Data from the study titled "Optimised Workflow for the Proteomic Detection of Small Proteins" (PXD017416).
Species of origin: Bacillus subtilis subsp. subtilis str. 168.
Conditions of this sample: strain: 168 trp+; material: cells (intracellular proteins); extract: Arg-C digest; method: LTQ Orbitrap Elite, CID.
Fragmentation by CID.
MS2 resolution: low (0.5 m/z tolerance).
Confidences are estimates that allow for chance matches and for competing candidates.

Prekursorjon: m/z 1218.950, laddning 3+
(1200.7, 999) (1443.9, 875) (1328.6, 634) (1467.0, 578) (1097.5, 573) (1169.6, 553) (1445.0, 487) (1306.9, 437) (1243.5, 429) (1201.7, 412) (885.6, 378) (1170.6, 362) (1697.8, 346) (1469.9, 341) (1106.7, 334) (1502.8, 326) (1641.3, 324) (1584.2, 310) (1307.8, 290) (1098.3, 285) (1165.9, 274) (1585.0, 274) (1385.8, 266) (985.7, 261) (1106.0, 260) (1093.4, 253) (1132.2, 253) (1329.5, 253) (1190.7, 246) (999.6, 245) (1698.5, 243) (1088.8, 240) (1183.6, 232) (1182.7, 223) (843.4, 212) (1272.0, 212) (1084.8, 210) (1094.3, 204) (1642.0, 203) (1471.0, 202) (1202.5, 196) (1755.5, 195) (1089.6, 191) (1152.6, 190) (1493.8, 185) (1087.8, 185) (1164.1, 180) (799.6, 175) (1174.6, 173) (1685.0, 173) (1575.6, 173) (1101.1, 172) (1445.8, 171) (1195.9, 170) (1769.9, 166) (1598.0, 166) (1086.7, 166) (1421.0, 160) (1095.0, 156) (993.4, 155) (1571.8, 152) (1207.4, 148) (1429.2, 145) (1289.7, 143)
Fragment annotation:
y7 885.6
y8 999.6
y10 1169.6
y11 1306.9
y12 1469.9
y13 1598.0
y13 2+ 799.6
y15 1769.9
b9 1087.8
b10 1200.7
b23 2+ 1328.6
b24 2+ 1385.8
b26 2+ 1502.8
b27 2+ 1584.2
b28 2+ 1641.3
b29 2+ 1697.8
y11-NH3 1289.7
b19-H2O 2+ 1084.8
b27-H2O 2+ 1575.6
y10 isotope 1170.6
b10 isotope 1201.7
y11 isotope 1307.8
y12 isotope 1471.0
Suggested sequence: VAKYNQ(+0.98)LLRIEDQLAETAQYHGINSFYNLNK - speculative; alternatively VAKYN(+0.98)QLLRIEDQLAETAQYHGINSFYNLNK - speculative; alternatively VAKYNQLLRIEDQ(+0.98)LAETAQYHGINSFYNLNK - speculative; alternatively VAKYNQLLR(+0.98)IEDQLAETAQYHGINSFYNLNK - speculative